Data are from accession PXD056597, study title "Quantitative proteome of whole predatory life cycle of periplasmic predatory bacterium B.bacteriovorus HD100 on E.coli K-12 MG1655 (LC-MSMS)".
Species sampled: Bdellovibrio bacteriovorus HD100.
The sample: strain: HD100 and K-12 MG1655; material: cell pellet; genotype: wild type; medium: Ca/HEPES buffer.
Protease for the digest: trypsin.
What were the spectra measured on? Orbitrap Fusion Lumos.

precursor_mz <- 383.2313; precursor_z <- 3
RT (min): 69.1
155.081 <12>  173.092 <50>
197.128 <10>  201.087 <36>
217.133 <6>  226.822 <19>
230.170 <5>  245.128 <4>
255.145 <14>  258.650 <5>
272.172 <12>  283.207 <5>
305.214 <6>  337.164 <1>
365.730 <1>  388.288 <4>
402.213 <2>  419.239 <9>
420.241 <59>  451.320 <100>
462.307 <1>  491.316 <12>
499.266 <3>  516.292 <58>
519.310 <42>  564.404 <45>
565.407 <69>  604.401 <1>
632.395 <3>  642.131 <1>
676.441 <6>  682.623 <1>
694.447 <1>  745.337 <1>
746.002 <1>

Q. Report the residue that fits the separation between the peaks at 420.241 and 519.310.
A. The separation is 99.069, consistent with valine (V) at residue mass 99.068.

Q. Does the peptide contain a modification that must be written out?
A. Yes, it carries a TMTpro tag on the N-terminus.

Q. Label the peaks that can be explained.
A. [(272.17, "y2"), (419.24, "y3"), (516.29, "y4"), (258.65, "y4^2+"), (420.24, "b1"), (519.31, "b2"), (632.40, "b3"), (255.15, "y2-NH3"), (402.21, "y3-NH3"), (499.27, "y4-NH3"), (491.32, "a2"), (604.40, "a3"), (305.21, "tag ion")]

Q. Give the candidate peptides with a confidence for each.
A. [TMTpro]-DVIPFPR
Assignment confidence: 98%

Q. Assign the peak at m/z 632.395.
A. Peak m/z 632.395 -> b3: the first 3 residues (DVI), charge 1+.

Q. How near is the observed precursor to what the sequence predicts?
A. Against the calculated m/z of 383.2313, the error is -0.1 ppm.

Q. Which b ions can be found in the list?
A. b1, b2 and b3.